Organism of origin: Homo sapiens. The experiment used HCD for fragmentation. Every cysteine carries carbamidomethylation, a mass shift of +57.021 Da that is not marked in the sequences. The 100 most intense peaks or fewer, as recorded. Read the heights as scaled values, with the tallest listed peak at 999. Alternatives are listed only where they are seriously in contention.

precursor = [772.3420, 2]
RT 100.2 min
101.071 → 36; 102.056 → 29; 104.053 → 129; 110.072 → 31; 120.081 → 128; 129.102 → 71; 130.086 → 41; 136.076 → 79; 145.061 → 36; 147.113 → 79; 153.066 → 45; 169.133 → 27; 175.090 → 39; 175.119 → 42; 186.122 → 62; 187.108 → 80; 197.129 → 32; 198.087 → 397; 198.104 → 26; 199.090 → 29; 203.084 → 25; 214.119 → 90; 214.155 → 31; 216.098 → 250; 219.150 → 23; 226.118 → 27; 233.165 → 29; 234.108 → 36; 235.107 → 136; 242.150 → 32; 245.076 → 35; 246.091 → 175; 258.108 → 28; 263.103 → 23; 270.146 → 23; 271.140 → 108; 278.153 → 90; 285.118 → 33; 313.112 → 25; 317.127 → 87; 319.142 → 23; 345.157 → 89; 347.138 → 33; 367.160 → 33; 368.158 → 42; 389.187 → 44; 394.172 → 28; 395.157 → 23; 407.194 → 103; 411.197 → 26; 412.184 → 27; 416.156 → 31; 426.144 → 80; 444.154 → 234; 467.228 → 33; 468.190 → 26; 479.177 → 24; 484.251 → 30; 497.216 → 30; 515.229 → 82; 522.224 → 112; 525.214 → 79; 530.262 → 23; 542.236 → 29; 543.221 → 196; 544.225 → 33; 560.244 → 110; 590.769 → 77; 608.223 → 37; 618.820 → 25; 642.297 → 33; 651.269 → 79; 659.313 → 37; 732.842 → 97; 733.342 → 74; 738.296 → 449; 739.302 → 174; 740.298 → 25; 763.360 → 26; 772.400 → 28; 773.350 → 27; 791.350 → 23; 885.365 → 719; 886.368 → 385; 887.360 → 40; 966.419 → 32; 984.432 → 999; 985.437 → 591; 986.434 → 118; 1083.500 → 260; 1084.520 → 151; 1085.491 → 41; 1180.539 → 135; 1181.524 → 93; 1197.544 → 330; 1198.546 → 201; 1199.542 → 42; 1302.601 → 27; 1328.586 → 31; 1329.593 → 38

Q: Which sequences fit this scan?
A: GSAMNVVFSEDEMK, confident, 99%

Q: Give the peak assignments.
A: 984.43 = y8, 885.37 = y7, 985.44 = y8 isotope, 738.30 = y6, 198.09 = b3-H2O, 886.37 = y7 isotope, 1197.54 = y10, 1083.50 = y9, 216.10 = b3, 444.15 = b5-NH3, 1198.55 = y10 isotope, 543.22 = b6-NH3, 246.09 = int. MN, 739.30 = y6 isotope, 235.11 = int. FS, 104.05 = M immonium, 120.08 = F immonium, 986.43 = y8 2nd isotope, 522.22 = y4, 560.24 = b6, 407.19 = y3, 278.15 = y2, 214.12 = int. NV, 345.16 = int. MNV, 317.13 = int. AMN, 147.11 = y1, 651.27 = y5, 590.77 = y10-NH3++, 129.10 = y1-H2O, 186.12 = int. NV-CO, 389.19 = y3-H2O, 1199.54 = y10 2nd isotope, 130.09 = y1-NH3, 175.09 = int. AM-CO, 1329.59 = y11 isotope, 659.31 = b7, 145.06 = b2, 245.08 = int. ED, 544.23 = b6-NH3 isotope, 347.14 = b4, 642.30 = b7-NH3, 966.42 = y8-H2O, 1328.59 = y11, 102.06 = E immonium, 199.09 = b3-H2O isotope, 542.24 = b6-H2O, 203.08 = int. AM, 479.18 = int. FSED, 319.14 = a4

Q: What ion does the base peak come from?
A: The peak at m/z 984.432 comes from y8, that is, the last 8 residues (VFSEDEMK), charge 1+.